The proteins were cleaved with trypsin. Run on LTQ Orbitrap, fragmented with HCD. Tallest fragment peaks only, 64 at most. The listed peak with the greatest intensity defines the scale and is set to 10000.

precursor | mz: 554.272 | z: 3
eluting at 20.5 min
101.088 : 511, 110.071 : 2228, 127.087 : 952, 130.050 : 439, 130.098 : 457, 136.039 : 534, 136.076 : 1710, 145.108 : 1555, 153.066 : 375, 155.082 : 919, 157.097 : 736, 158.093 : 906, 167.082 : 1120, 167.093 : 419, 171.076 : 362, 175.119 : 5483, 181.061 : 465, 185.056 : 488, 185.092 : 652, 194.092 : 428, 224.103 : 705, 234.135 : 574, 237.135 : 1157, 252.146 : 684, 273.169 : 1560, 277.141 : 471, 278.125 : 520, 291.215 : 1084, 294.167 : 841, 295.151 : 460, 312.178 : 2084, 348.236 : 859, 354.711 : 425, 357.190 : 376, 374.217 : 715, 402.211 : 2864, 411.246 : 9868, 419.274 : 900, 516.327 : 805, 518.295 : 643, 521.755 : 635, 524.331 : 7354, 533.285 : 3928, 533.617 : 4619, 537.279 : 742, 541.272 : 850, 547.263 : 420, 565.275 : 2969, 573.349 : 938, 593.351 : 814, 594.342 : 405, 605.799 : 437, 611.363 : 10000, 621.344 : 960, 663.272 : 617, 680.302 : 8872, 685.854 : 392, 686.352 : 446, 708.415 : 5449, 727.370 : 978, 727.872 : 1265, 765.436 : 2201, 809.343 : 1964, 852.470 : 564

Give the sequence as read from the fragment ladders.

For precursor m/z 554.272 and charge 3+: neutral mass 1659.794 Da.

We read the y series from the C-terminus, starting from water plus a proton (19.018):
y1 175.119: +156.101 = R
y2 312.178: +137.059 = H
y3 411.246: +99.068 = V
y4 524.331: +113.085 = L/I
y5 611.363: +87.032 = S
y6 708.415: +97.052 = P
y7 765.436: +57.021 = G
y8 852.470: +87.034 = S
What is left from the last y ion to MH+: 808.33 = an unresolved gap

b ladder, read from the N-terminal end, beginning with a proton (1.007):
b1 273.169: +272.162 = Q with the terminal +144.10
b2 402.211: +129.042 = E
b3 565.275: +163.064 = Y
b4 680.302: +115.027 = D
b5 809.343: +129.041 = E

Result: [iTRAQ4plex]-QEYDESGPSIVHR, 1659.797 Da (calculated). These steps cannot tell L from I.

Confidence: 0.99
Ions assigned: imm H = 110.071, int. GP-CO = 127.087, imm Y = 136.076, whole tag = 145.108, int. GP = 155.082, int. PS-CO = 157.097, y1-NH3 = 158.093, int. PS-H2O = 167.082, y1 = 175.119, int. PS = 185.092, int. VH = 237.135, b1 = 273.169, y2-H2O = 294.167, y2-NH3 = 295.151, y2 = 312.178, y6²⁺ = 354.711, a2 = 374.217, b2 = 402.211, y3 = 411.246, y4 = 524.331, a3 = 537.279, b3-H2O = 547.263, b3 = 565.275, y5-H2O = 593.351, y5-NH3 = 594.342, y5 = 611.363, b4-NH3 = 663.272, b4 = 680.302, y6 = 708.415, y7 = 765.436, b5 = 809.343, y8 = 852.470